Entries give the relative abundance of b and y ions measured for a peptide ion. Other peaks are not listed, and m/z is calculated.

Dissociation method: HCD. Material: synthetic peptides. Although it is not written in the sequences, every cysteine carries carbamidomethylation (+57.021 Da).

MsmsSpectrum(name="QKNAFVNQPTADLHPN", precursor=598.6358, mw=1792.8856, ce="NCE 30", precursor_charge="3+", mz_values=[133.061, 230.114, 257.161, 295.158, 344.692, 367.172, 371.204, 401.714, 432.714, 442.241, 465.743, 480.257, 514.270, 589.309, 595.283, 666.321, 688.378, 767.368, 769.373, 802.421, 831.423, 864.421, 930.479, 1106.522], intensity_values=[10, 51, 3, 4, 2, 18, 4, 14, 60, 4, 6, 17, 1, 15, 16, 21, 12, 46, 3, 13, 5, 100, 8, 2], ion=["y1", "y2", "b2", "b5²⁺", "b6²⁺", "y3", "b3", "b7²⁺", "y8²⁺", "b4", "b8²⁺", "y4", "b9²⁺", "b5", "y5", "y6", "b6", "y7", "y14²⁺", "b7", "b15²⁺", "y8", "b8", "y10"])

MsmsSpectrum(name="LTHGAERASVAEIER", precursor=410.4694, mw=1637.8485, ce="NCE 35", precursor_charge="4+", mz_values=[175.119, 209.126, 215.139, 304.162, 308.495, 309.166, 352.198, 383.204, 409.219, 417.246, 418.722, 462.238, 475.580, 480.257, 488.920, 509.262, 511.773, 515.786, 546.288, 547.291, 580.307, 611.812, 615.826, 617.325, 644.336, 803.426, 874.463, 923.469, 1022.538, 1093.575], intensity_values=[98, 8, 20, 100, 4, 1, 12, 6, 3, 89, 11, 64, 18, 2, 1, 3, 16, 2, 34, 16, 1, 2, 2, 11, 33, 1, 2, 8, 2, 1], ion=["y1", "y3²⁺", "b2", "y2", "b9³⁺", "y5²⁺", "b3", "b7²⁺", "b4", "y3", "b8²⁺", "b9²⁺", "y13³⁺", "b5", "b14³⁺", "y14³⁺", "b10²⁺", "y9²⁺", "y4", "b11²⁺", "y10²⁺", "b12²⁺", "y11²⁺", "y5", "y12²⁺", "y7", "y8", "b9", "b10", "b11"])

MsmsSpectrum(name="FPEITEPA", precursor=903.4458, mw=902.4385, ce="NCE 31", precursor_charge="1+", mz_values=[187.108, 245.128, 374.171, 487.255, 588.303, 717.345], intensity_values=[46, 36, 100, 39, 15, 42], ion=["y2", "b2", "b3", "b4", "b5", "b6"])

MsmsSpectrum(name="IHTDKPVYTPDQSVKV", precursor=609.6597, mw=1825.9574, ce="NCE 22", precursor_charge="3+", mz_values=[118.086, 246.181, 251.150, 345.250, 346.690, 352.198, 386.714, 396.224, 432.282, 437.237, 467.225, 477.756, 518.769, 528.280, 560.340, 576.806, 595.320, 616.830, 634.320, 675.367, 680.877, 698.349, 738.391, 741.865, 772.420, 788.914, 791.399, 855.446, 857.444, 873.468, 954.504, 1036.531, 1055.552, 1232.652], intensity_values=[3, 28, 90, 3, 3, 6, 40, 24, 2, 14, 2, 24, 3, 62, 11, 1, 14, 7, 14, 3, 3, 3, 7, 9, 47, 100, 24, 3, 3, 12, 4, 8, 6, 3], ion=["y1", "y2", "b2", "y3", "b6²⁺", "b3", "y7²⁺", "b7²⁺", "y4", "y8²⁺", "b4", "b8²⁺", "y9²⁺", "b9²⁺", "y5", "b10²⁺", "b5", "y11²⁺", "b11²⁺", "y6", "y12²⁺", "b12²⁺", "y13²⁺", "b13²⁺", "y7", "y14²⁺", "b14²⁺", "b15²⁺", "y15²⁺", "y8", "b8", "y9", "b9", "y11"])

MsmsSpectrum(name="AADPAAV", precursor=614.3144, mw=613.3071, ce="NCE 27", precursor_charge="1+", mz_values=[260.160, 355.161, 357.213, 426.198, 497.235, 543.277], intensity_values=[4, 24, 3, 87, 100, 1], ion=["y3", "b4", "y4", "b5", "b6", "y6"])

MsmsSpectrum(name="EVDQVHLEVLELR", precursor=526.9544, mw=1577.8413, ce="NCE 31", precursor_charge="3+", mz_values=[175.119, 229.118, 265.668, 288.203, 417.246, 504.795, 525.267, 530.330, 554.330, 618.359, 629.398, 675.872, 725.407, 758.441, 821.415, 871.525, 1008.584, 1107.652], intensity_values=[13, 7, 7, 55, 45, 79, 1, 57, 33, 10, 37, 100, 6, 46, 6, 53, 20, 4], ion=["y1", "b2", "y4²⁺", "y2", "y3", "y8²⁺", "b9²⁺", "y4", "y9²⁺", "y10²⁺", "y5", "y11²⁺", "y12²⁺", "y6", "b7", "y7", "y8", "y9"])

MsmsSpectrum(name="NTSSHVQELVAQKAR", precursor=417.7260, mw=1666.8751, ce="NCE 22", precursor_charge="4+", mz_values=[175.119, 216.098, 246.156, 287.177, 336.711, 374.251, 381.228, 393.253, 426.914, 455.925, 457.775, 484.935, 502.310, 518.618, 521.804, 571.338, 573.347, 639.867, 672.415], intensity_values=[2, 11, 2, 3, 8, 4, 5, 9, 9, 26, 14, 100, 5, 38, 12, 7, 10, 2, 3], ion=["y1", "b2", "y2", "y5²⁺", "y6²⁺", "y3", "y10³⁺", "y7²⁺", "y11³⁺", "y12³⁺", "y8²⁺", "y13³⁺", "y4", "y14³⁺", "y9²⁺", "y10²⁺", "y5", "y11²⁺", "y6"])

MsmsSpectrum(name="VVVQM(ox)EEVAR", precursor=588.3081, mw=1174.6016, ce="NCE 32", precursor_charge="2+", mz_values=[175.119, 199.144, 246.156, 298.213, 345.224, 375.676, 426.271, 439.705, 474.267, 489.240, 538.774, 603.310, 750.345, 878.404, 977.472, 1076.541], intensity_values=[11, 100, 15, 9, 14, 3, 2, 26, 15, 19, 3, 33, 59, 46, 55, 4], ion=["y1", "b2", "y2", "b3", "y3", "y6²⁺", "b4", "y7²⁺", "y4", "y8²⁺", "y9²⁺", "y5", "y6", "y7", "y8", "y9"])

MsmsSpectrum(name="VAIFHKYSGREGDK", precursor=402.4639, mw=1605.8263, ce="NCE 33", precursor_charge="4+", mz_values=[147.113, 171.113, 262.140, 319.161, 331.167, 374.683, 392.863, 441.886, 448.204, 456.215, 479.581, 503.260, 520.262, 588.791, 661.326, 662.326, 718.868, 748.358, 911.422, 1039.517], intensity_values=[36, 33, 3, 7, 2, 10, 100, 72, 5, 47, 24, 29, 66, 79, 10, 52, 3, 38, 86, 45], ion=["y1", "b2", "y2", "y3", "y6²⁺", "y7²⁺", "y10³⁺", "y11³⁺", "y4", "y8²⁺", "y12³⁺", "y13³⁺", "y9²⁺", "y10²⁺", "y6", "y11²⁺", "y12²⁺", "y7", "y8", "y9"])

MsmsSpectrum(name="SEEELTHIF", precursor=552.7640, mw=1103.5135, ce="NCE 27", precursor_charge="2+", mz_values=[166.086, 217.082, 279.170, 315.684, 346.124, 380.205, 413.682, 416.229, 444.727, 470.225, 475.167, 509.248, 517.277, 588.251, 630.361, 689.299, 759.404, 826.358, 888.446, 939.442, 1017.489], intensity_values=[25, 100, 7, 3, 19, 1, 5, 23, 3, 1, 12, 2, 35, 3, 29, 2, 33, 9, 86, 7, 2], ion=["y1", "b2", "y2", "y5²⁺", "b3", "y6²⁺", "b7²⁺", "y3", "y7²⁺", "b8²⁺", "b4", "y8²⁺", "y4", "b5", "y5", "b6", "y6", "b7", "y7", "b8", "y8"])

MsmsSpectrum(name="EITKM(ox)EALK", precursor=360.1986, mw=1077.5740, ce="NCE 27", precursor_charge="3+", mz_values=[147.113, 243.134, 260.197, 331.234, 368.207, 418.731, 460.277, 475.273, 607.312, 735.407], intensity_values=[60, 4, 27, 23, 46, 100, 19, 3, 42, 5], ion=["y1", "b2", "y2", "y3", "y6²⁺", "y7²⁺", "y4", "y8²⁺", "y5", "y6"])

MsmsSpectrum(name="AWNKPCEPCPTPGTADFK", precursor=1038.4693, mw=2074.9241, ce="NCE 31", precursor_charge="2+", mz_values=[147.113, 258.124, 294.181, 372.167, 409.208, 480.245, 581.293, 597.314, 638.314, 735.367, 757.345, 836.415, 852.890, 886.388, 909.911, 933.468, 1093.498, 1143.471, 1190.551, 1319.594, 1341.571, 1479.624, 1576.677, 1782.757], intensity_values=[18, 65, 48, 28, 17, 10, 8, 6, 5, 100, 7, 5, 22, 24, 9, 34, 4, 4, 48, 7, 11, 4, 72, 5], ion=["y1", "b2", "y2", "b3", "y3", "y4", "y5", "b5", "y6", "y7", "b6", "y8", "y15²⁺", "b7", "y16²⁺", "y9", "y10", "b9", "y11", "y12", "b11", "y13", "y14", "b16"])